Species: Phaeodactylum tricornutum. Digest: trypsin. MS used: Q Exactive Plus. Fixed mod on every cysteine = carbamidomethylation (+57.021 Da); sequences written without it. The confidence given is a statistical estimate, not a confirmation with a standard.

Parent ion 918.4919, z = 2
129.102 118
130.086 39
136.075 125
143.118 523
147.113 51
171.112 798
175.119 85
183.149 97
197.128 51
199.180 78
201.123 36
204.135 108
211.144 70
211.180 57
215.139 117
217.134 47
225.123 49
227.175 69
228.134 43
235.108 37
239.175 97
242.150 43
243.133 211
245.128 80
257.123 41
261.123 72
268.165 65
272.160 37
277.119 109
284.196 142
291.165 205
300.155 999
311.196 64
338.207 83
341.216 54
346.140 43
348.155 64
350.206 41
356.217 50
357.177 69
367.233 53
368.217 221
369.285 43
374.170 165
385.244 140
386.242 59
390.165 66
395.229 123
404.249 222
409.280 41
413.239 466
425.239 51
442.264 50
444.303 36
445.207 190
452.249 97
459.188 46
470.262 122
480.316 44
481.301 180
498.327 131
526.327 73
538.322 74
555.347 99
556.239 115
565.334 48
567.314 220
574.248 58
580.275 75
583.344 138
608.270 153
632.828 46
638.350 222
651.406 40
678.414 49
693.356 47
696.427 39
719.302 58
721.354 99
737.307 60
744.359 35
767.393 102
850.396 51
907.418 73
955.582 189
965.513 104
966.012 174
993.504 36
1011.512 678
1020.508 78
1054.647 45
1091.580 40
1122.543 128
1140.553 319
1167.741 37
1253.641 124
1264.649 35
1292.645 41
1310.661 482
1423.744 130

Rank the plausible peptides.
GLELLGIEPFEAYLSGK
Confidence: 0.99

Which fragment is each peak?
129.102 [y1-H2O], 130.086 [y1-NH3], 136.075 [Imm-Y], 143.118 [a2], 147.113 [y1], 171.112 [b2], 199.180 [LL-CO internal], 201.123 [LS internal], 204.135 [y2], 215.139 [LE-CO internal], 217.134 [PF-CO internal], 225.123 [LE-H2O internal], 227.175 [LL internal], 235.108 [AY internal], 243.133 [LE internal], 245.128 [PF internal], 272.160 [a3], 277.119 [FE internal], 284.196 [LLG internal], 291.165 [y3], 300.155 [b3], 338.207 [LEL-H2O internal], 348.155 [FEA internal], 356.217 [LEL internal], 374.170 [EPF internal], 385.244 [a4], 386.242 [y4-H2O], 395.229 [b4-H2O], 404.249 [y4], 413.239 [b4], 445.207 [PFEA internal], 498.327 [a5], 526.327 [b5], 555.347 [a6], 565.334 [b6-H2O], 567.314 [y5], 583.344 [b6], 608.270 [PFEAY internal], 638.350 [y6], 678.414 [b7-H2O], 696.427 [b7], 721.354 [PFEAYL internal], 767.393 [y7], 993.504 [y9-H2O], 1011.512 [y9], 1122.543 [y10-H2O], 1140.553 [y10], 1253.641 [y11], 1292.645 [y12-H2O], 1310.661 [y12], 1423.744 [y13]

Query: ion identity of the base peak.
The annotation at m/z 300.155 is b3, which stands for the first 3 residues (GLE), charge 1+.

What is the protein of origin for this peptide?
Uncharacterized protein (PHATRDRAFT_48533, B7G7K9), residues 146 to 162.

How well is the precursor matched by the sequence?
Calculated m/z 918.4931 implies an error of -1.3 ppm.

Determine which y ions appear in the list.
y1, y2, y3, y4, y5, y6, y7, y9, y10, y11, y12 and y13.